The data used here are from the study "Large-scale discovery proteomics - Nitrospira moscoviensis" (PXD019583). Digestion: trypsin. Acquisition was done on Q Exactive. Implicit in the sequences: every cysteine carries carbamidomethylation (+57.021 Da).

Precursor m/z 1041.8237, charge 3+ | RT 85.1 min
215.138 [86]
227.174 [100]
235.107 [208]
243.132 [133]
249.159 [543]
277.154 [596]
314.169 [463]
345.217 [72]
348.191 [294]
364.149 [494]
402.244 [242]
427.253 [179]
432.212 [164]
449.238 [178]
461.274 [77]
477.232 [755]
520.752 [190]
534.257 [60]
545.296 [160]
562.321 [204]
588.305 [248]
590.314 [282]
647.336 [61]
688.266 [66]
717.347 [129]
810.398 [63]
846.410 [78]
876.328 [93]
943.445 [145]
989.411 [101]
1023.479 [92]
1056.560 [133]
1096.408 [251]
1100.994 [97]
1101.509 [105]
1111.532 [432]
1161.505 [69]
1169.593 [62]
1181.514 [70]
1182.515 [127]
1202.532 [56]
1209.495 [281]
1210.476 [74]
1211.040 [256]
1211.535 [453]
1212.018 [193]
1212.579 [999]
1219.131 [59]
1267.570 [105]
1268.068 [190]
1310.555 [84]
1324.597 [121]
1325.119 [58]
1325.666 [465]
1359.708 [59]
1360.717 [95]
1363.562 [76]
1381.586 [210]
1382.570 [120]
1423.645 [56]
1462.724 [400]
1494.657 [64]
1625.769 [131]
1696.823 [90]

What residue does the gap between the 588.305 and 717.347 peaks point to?
A difference of 129.042 is observed; it matches glutamate (E), residue mass 129.043.

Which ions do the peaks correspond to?
402.24: y4, 588.31: y6, 717.35: y7, 943.45: y9, 520.75: y10++, 1212.58: y12, 1325.67: y13, 1462.72: y14, 1625.77: y15, 1696.82: y16, 1100.99: y21++, 1182.52: y22++, 1211.04: y23++, 1267.57: y24++, 277.15: b2, 348.19: b3, 477.23: b4, 590.31: b5, 1111.53: b10, 1023.48: y10-NH3, 1202.53: y23-NH3++, 249.16: a2, 449.24: a4, 562.32: a5, 215.14: internal IT, 227.17: internal LI, 235.11: internal YA, 243.13: internal EL, 314.17: internal AEL, 364.15: internal YAE, 427.25: internal AELI, 1211.54: y23++ isotope, 1268.07: y24++ isotope

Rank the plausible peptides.
IYAELIGYGMNSDAYHITAPPEEGEGAVR
Estimated probability: 0.99

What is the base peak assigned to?
The identity of the m/z 1212.579 peak is y12: the last 12 residues (TAPPEEGEGAVR), charge 1+.